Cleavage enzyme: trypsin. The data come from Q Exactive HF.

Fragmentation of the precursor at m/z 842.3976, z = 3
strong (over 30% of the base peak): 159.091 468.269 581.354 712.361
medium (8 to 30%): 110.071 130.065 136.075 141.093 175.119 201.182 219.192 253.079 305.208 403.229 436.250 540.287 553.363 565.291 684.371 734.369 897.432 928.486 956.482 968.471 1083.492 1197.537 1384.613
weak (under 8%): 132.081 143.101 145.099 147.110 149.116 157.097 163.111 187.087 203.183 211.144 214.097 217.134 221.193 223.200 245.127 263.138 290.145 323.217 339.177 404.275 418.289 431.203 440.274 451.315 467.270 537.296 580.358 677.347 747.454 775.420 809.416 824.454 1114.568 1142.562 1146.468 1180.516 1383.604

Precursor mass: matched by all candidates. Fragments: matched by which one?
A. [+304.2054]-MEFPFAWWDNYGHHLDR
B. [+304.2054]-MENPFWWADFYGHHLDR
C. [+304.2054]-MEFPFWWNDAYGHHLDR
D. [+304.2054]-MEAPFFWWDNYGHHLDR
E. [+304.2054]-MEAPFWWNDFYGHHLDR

C
Compare the matched b and y ions: 13 for A, 10 for B, 18 for C, 10 for D and 10 for E.

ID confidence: very high
Assignments:
159.091	W immonium
712.361	b3
565.291	b2
175.119	y1
956.482	b5
110.071	H immonium
436.250	b1
1197.537	y10
734.369	y6
540.287	y4
968.471	y8
897.432	y7
136.075	Y immonium
684.371	a3
1384.613	y11 isotope
928.486	a5
403.229	y3
1083.492	y9
1383.604	y11
245.127	internal FP
1142.562	b6
1114.568	a6
217.134	internal FP-CO
809.416	b4
290.145	y2
677.347	y5
431.203	internal PFW
537.296	a2
339.177	y5^2+
1180.516	y10-NH3